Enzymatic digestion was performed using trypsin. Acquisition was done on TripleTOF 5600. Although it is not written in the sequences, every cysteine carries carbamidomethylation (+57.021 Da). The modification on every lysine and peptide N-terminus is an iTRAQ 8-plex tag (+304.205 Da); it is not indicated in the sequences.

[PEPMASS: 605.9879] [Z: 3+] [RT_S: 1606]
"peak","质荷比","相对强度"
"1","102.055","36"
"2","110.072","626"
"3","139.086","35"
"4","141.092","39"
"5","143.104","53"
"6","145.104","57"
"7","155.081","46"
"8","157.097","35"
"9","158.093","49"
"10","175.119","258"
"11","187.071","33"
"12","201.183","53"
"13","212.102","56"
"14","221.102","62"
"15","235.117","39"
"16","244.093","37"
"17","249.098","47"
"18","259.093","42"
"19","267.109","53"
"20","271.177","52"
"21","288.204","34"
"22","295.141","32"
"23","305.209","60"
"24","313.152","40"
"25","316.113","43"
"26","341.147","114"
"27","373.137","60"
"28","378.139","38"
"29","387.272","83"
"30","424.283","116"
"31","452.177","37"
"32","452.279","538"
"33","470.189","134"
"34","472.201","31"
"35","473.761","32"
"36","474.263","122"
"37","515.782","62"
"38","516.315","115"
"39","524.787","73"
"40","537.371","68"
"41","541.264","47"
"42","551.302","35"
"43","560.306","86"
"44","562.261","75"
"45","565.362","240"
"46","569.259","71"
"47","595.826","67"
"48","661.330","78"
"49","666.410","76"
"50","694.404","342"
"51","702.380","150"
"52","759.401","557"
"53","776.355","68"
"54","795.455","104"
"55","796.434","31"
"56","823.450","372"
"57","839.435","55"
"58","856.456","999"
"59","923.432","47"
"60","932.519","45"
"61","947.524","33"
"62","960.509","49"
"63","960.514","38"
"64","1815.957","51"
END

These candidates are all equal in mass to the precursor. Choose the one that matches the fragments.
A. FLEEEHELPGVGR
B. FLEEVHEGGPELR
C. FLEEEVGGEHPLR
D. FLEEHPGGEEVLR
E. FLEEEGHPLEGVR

Select D (FLEEHPGGEEVLR). Matching b and y ions: 5 for A, 6 for B, 6 for C, 12 for D and 5 for E.

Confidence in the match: near certain
Peak labels: 102.06 [imm(E)] | 110.07 [imm(H)] | 155.08 [PG internal] | 158.09 [y1-17] | 175.12 [y1] | 187.07 [GE internal] | 212.10 [PGG internal] | 235.12 [HP internal] | 244.09 [GGE internal] | 249.10 [EH-18 internal] | 259.09 [EE internal] | 267.11 [EH internal] | 271.18 [y2-17] | 288.20 [y2] | 316.11 [GEE internal] | 341.15 [PGGE internal] | 373.14 [GGEE internal] | 387.27 [y3] | 424.28 [a1] | 452.28 [b1] | 470.19 [PGGEE internal] | 516.32 [y4] | 537.37 [a2] | 565.36 [b2] | 569.26 [PGGEEV internal] | 666.41 [a3] | 694.40 [b3] | 702.38 [y6] | 759.40 [y7] | 795.46 [a4] | 823.45 [b4] | 839.44 [y8-17] | 856.46 [y8] | 932.52 [a5] | 960.51 [b5] | 1815.96 [precursor]